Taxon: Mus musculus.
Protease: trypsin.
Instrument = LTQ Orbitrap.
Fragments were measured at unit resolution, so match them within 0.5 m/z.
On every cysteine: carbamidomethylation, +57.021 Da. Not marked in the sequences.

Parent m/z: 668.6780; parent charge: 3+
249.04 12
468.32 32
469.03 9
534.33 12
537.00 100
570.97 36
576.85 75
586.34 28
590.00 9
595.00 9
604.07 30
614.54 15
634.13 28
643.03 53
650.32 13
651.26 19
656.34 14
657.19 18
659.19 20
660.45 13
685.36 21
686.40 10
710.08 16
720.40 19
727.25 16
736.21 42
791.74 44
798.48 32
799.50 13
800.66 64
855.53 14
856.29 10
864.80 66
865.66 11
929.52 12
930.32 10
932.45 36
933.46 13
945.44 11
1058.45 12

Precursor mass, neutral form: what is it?
2003.012 Da, found by subtracting 1.00728 from the m/z and multiplying the difference by 3.

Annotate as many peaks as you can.
* 468.32 = y8++
* 534.33 = b4
* 537.00 = y9++
* 576.85 = y15+++
* 586.34 = y5
* 604.07 = b10++
* 643.03 = y11++
* 660.45 = b11++
* 685.36 = y6
* 686.40 = y6 13C
* 710.08 = b12++
* 720.40 = b6
* 736.21 = y13++
* 798.48 = y7
* 799.50 = y7 13C
* 800.66 = y14++
* 855.53 = y15-H2O++
* 864.80 = b15++ or y15++
* 929.52 = b16++
* 932.45 = b8
* 933.46 = b8 13C

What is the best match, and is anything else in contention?
YLKEGEPDHHIVPNVEK [99%]

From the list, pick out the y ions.
y5, y6, y7, y8, y9, y11, y13, y14 and y15.

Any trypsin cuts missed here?
Yes; the enzyme missed 1, after K3.

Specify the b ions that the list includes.
b4, b6, b8, b10, b11, b12 and b16.